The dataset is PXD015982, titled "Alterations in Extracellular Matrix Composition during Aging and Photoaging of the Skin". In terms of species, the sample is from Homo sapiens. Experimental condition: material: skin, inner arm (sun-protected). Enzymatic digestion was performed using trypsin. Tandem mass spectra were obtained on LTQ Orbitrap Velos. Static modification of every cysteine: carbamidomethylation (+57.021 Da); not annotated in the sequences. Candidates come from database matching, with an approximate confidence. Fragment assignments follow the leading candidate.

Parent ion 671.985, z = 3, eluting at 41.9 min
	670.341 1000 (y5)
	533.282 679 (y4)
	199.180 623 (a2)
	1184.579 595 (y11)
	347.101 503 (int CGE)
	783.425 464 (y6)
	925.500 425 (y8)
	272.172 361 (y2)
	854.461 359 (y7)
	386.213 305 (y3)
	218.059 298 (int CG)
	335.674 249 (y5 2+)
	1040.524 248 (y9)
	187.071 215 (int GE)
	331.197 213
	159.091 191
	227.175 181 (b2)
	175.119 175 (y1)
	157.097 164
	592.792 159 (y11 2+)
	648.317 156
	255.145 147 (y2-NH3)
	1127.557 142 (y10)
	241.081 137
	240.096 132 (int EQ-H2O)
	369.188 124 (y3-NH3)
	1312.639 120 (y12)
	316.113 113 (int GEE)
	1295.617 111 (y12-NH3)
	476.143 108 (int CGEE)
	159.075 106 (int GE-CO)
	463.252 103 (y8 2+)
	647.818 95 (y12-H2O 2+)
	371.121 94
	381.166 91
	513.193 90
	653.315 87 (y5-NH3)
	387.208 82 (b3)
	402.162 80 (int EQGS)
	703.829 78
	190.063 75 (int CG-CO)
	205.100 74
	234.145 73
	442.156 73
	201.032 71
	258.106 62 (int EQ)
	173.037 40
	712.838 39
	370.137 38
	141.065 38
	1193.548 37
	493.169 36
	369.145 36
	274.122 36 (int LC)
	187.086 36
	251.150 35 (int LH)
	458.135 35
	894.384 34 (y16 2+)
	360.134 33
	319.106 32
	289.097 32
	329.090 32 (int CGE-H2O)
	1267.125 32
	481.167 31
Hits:
1. LLCGEEQGSDAALHFNPR, 0.99
Elemental formula: C85H132N26O29S
Share of listed intensity explained: 81%
Bond coverage: 14 of 17
Protein: Galectin-7 (LGALS7, P47929)
Position in protein: 37-54
Organism: Homo sapiens
Observed mass: 2012.933 Da
Specificity: one end was not made by the enzyme
Residues whose order the peaks leave open: G4-E6